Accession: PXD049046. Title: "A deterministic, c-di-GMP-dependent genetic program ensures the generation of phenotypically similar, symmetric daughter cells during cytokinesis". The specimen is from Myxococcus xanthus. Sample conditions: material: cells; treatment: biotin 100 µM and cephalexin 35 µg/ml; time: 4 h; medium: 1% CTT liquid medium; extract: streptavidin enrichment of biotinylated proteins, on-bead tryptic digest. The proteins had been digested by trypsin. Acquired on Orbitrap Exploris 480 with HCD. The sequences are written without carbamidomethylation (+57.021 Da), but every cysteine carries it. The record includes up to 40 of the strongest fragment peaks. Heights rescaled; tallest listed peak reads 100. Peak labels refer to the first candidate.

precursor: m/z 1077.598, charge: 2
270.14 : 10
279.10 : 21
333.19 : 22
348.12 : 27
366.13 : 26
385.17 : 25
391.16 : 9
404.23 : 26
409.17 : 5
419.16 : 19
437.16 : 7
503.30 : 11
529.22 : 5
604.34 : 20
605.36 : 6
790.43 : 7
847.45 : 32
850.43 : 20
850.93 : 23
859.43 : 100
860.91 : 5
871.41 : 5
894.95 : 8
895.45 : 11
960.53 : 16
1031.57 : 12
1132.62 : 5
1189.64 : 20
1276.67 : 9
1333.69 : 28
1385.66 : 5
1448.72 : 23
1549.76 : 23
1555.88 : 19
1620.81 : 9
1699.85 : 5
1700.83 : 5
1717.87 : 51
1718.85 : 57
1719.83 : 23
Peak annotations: 1555.88 (y14)
What it could be:
1. VTAGQAAPVVTGYPAILEQIR, probability 0.60
Measured neutral mass: 2153.181 Da
Likely interfering peptide: YDSAPATDGSGTALGWTVAWK (2+, m/z 1077.51): 279.10 (b2), 333.19 (y2), 366.13 (b3), 404.23 (y3), 437.16 (b4), 503.30 (y4), 604.34 (y5), 790.43 (y6), 847.45 (y7), 960.53 (y8), 1031.57 (y9), 1132.62 (y10), 1189.64 (y11), 1276.67 (y12), 1333.69 (y13), 1448.72 (y14), 1549.76 (y15)